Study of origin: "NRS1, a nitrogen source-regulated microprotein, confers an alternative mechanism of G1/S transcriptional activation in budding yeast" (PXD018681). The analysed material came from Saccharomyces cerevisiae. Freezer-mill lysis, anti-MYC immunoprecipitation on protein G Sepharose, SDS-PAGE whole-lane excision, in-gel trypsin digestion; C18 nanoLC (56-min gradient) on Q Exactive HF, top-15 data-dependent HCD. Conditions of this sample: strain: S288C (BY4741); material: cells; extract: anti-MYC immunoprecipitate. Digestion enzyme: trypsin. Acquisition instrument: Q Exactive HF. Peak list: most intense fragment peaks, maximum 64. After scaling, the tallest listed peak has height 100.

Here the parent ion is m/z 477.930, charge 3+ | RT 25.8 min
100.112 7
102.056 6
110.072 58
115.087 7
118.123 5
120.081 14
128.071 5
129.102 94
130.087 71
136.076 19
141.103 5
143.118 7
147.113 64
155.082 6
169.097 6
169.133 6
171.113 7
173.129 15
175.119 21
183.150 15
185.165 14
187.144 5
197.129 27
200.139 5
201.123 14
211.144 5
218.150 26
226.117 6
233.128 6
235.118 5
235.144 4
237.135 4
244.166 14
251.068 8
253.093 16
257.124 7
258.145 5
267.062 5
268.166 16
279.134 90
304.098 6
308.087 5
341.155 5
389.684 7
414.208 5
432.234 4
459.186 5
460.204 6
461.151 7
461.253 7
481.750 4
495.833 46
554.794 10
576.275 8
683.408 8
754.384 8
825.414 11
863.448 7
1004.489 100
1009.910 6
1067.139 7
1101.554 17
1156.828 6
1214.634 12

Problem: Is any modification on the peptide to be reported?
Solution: Reportable modification: yes; cyclisation to pyroglutamate on the N-terminus.

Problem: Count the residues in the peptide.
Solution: Residue count: 14.

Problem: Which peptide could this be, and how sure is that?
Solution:
  (-17.03)-QIVHDSGRGAPLAK	0.99

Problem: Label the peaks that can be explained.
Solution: imm(H) 110.07 | y1-H2O 129.10 | y1-NH3 130.09 | int AP-CO 141.10 | y1 147.11 | int AP 169.10 | int PL-CO 183.15 | a2 197.13 | y2-H2O 200.14 | y2-NH3 201.12 | int PL 211.14 | y2 218.15 | int GAP 226.12 | int VH 237.14 | int HD 253.09 | b4 461.25 | y11++ 554.79 | b5 576.28 | b10 1004.49 | b11 1101.55 | b12 1214.63

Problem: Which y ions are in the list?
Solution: y1, y2 and y11.

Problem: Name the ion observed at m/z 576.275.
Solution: The signal at m/z 576.275 is annotated b5: the first 5 residues (QIVHD), charge 1+.

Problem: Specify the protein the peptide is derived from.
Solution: Large ribosomal subunit protein uL2B (RPL2B, P0CX46), residues 47 to 60.